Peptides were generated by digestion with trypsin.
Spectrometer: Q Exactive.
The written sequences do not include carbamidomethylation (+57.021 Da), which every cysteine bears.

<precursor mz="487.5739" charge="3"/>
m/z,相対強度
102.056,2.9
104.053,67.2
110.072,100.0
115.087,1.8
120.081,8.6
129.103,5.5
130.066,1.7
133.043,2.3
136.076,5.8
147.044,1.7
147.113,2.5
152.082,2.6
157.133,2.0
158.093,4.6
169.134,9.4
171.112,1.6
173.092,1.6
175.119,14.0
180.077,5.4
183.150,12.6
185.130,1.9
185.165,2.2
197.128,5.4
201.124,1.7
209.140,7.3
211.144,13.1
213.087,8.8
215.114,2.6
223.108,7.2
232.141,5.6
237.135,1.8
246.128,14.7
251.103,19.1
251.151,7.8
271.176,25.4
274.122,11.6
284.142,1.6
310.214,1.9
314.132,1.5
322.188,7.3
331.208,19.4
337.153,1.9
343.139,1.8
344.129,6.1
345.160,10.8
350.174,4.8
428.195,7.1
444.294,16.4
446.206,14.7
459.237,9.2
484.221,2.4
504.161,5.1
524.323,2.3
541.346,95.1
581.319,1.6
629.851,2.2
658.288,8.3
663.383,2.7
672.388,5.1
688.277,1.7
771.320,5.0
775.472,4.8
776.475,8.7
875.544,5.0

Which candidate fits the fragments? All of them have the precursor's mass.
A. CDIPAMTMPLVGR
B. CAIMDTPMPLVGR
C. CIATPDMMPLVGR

C. b and y ions matched: 8 for A, 8 for B and 11 for C.

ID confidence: confident, 99%
Labelled peaks: [(175.119, "y1"), (232.141, "y2"), (331.208, "y3"), (444.294, "y4"), (541.346, "y5"), (271.176, "y5++"), (672.388, "y6"), (274.122, "b2"), (345.160, "b3"), (446.206, "b4"), (658.288, "b6"), (158.093, "y1-NH3"), (215.114, "y2-NH3"), (524.323, "y5-NH3"), (428.195, "b4-H2O"), (771.320, "b7-H2O"), (133.043, "a1"), (246.128, "a2"), (157.133, "internal IA-CO"), (173.092, "internal AT"), (183.150, "internal PL-CO"), (185.130, "internal IA"), (211.144, "internal PL"), (213.087, "internal PD"), (310.214, "internal PLV"), (344.129, "internal PDM"), (104.053, "immonium M")]